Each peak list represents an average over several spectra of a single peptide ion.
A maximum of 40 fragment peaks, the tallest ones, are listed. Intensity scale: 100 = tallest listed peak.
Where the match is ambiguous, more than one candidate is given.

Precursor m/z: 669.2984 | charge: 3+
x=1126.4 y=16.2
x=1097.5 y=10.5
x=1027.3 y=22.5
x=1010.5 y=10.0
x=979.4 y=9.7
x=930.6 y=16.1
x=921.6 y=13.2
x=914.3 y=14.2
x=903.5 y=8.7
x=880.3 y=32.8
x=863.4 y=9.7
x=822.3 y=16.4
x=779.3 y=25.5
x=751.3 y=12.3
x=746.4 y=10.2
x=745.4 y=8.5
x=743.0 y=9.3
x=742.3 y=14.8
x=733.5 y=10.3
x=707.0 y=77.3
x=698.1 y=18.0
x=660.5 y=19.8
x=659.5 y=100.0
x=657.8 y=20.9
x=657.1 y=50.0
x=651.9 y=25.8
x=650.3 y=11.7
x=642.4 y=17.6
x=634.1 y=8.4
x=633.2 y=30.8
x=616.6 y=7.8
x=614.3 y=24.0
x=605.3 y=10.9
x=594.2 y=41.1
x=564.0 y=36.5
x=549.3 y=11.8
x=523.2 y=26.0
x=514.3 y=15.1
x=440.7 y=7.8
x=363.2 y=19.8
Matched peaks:
* 363.2 = y3+ +SEK
* 523.2 = y4+ +C(+57.02)
* 594.2 = y5+ +A
* 779.3 = y7+ +NA
* 880.3 = y8+ +T
* 440.7 = y8++
* 979.4 = y9+ +V
* 914.3 = b7+
* 1027.3 = b8+ +I
* 514.3 = b8++
* 1126.4 = b9+ +V
* 564.0 = b9++
* 614.3 = b10++ +T
* 707.0 = b12++ +NA
* 742.3 = b13++ +A
* 822.3 = b14++ +C(+57.02)
* 605.3 = b10-H2O++
* 733.5 = b13-H2O++
* 751.3 = b6+ or y13-H2O++
* 930.6 = b16++ or y16-H2O++
Peptide: QDENTYYIVTNAAC(+57.02)SEK
Chance of being right: 99%
Next best: -
PTMs: carbamidomethylation on C14 | Explained intensity: 53% | From protein: Probable aminomethyltransferase, mitochondrial (gcv1, O14110) | Protein positions: 125-141 | Residues whose order the peaks leave open: Q1-Y7, N11-A12, S15-K17

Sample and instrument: The biological source of the sample is Schizosaccharomyces pombe. Fragmentation by CID. Fragment tolerance: 0.5 m/z.